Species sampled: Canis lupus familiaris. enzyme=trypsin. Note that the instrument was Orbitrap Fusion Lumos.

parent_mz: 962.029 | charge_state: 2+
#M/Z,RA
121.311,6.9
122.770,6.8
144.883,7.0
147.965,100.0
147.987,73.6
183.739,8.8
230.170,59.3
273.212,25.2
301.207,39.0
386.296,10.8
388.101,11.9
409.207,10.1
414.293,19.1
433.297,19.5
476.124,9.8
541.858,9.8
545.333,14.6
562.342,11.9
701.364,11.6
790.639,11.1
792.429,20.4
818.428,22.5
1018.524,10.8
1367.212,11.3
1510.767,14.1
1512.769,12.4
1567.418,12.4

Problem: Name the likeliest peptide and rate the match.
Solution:
1) (tmt)-AIMASDSILTEEGK(tmt): near certain, 99%

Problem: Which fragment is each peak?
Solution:
* 230.170 = whole tag
* 273.212 = a_1
* 301.207 = b_1
* 386.296 = a_2
* 414.293 = b_2
* 433.297 = y_2
* 545.333 = b_3
* 562.342 = y_3
* 792.429 = y_5
* 818.428 = b_6

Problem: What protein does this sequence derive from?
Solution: A-kinase anchoring protein 13 (A0A8C0M3K3), residues 933 to 946; it is shared, with other genes numbering 2.

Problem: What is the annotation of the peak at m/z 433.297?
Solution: Assignment for m/z 433.297: y_2, i.e. the last 2 residues (GK), charge 1+.